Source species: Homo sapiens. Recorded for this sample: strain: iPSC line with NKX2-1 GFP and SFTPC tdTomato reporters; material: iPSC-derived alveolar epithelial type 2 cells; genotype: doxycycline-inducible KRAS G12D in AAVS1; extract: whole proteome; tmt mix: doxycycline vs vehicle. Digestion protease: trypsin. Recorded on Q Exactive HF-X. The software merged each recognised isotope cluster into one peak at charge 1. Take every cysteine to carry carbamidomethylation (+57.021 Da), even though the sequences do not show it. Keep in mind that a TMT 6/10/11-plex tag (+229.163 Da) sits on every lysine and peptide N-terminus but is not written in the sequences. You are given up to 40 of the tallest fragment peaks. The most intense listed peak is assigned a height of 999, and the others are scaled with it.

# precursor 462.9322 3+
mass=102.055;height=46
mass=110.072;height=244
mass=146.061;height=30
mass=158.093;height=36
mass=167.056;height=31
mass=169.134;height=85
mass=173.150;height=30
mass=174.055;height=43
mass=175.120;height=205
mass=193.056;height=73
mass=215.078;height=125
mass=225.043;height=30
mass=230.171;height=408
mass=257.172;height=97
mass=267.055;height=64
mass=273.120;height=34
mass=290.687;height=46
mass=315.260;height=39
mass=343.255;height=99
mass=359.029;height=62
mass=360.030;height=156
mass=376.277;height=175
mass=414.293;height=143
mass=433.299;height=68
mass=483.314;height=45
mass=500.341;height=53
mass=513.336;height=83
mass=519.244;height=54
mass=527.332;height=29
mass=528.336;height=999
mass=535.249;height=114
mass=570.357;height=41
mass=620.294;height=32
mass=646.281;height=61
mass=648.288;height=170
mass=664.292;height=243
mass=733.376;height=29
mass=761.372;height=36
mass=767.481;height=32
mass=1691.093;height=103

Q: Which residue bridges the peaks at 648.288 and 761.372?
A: gap=113.084; residue=leucine or isoleucine (L/I); residue mass=113.084

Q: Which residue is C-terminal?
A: It is lysine (K).

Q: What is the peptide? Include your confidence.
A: CEEILHK (prob. 98%)

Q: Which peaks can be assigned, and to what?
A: 230.171 whole tag, 110.072 imm. H, 376.277 y1, 648.288 b3, 257.172 y2++, 513.336 y2, 519.244 b2, 102.055 imm. E, 761.372 b4, 620.294 a3, 733.376 a4

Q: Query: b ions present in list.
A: b2, b3 and b4.

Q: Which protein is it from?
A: Tyrosine-protein kinase BAZ1B (BAZ1B, Q9UIG0), residues 1348 to 1354.

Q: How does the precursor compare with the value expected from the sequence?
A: With a calculated m/z of 462.9320, the error comes to +0.4 ppm.